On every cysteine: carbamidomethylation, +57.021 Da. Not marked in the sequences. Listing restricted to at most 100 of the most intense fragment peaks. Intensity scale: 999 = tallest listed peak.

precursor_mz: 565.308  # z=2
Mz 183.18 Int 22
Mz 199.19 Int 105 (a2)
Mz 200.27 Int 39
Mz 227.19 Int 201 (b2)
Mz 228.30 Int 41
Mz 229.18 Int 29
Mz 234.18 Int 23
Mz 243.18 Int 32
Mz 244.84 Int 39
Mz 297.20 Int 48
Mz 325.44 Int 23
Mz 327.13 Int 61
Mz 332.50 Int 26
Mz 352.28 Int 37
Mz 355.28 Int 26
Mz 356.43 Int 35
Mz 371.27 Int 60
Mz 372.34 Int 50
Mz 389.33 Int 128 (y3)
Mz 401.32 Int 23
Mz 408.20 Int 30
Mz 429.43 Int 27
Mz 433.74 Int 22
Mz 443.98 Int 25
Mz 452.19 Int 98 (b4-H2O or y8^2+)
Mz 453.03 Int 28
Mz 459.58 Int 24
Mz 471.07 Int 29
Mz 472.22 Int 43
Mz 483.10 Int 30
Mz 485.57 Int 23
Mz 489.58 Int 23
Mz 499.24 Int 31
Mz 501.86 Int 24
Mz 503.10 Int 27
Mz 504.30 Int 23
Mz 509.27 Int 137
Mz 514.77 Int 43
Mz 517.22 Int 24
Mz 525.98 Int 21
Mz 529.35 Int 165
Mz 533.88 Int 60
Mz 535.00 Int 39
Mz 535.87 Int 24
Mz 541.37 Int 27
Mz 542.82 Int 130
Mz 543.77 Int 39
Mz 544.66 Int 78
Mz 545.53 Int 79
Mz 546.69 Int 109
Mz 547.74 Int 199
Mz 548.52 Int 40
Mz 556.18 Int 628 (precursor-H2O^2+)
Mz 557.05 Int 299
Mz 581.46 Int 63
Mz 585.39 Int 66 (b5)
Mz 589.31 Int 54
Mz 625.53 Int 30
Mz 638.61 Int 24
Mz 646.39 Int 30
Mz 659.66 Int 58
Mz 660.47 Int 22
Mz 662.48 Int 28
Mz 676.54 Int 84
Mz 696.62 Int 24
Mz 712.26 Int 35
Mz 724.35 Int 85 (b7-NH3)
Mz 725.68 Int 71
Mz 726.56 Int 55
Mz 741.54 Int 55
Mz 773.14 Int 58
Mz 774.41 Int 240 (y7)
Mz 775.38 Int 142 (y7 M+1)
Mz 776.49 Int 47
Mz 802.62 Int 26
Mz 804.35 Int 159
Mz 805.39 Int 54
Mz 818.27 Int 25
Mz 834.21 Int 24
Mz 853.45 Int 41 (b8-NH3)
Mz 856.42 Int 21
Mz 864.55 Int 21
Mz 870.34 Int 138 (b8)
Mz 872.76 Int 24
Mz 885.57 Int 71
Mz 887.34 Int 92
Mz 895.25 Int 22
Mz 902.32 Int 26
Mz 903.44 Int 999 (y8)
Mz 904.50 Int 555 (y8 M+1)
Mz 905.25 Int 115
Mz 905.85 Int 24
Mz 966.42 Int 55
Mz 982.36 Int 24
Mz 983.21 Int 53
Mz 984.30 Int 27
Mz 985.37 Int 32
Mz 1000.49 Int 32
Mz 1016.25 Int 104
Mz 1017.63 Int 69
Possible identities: {"ILENDGVELK": 0.99}
Modified residues: none | Formula: C49H84N12O18 | Intensity explained: 44% | Backbone bonds with an ion: 5 of 9 | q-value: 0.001 | From protein: alpha,alpha-trehalose-phosphate synthase (UDP-forming) (M408DRAFT_309639, A0A0C3B965) | Location: 523-532 | Taxon: Serendipita vermifera | Precursor neutral mass: 1128.601 Da | Residues whose order the peaks leave open: N4-D5, G6-V7, L9-K10

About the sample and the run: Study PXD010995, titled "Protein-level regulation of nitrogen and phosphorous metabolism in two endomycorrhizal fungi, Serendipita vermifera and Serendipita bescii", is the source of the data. Material from Serendipita vermifera MAFF 305830 was analysed. Sample details: method: 2D LC-MS/MS, LTQ Orbitrap. The proteins were cleaved with trypsin. Low-resolution MS/MS; allow 0.5 m/z on fragment masses.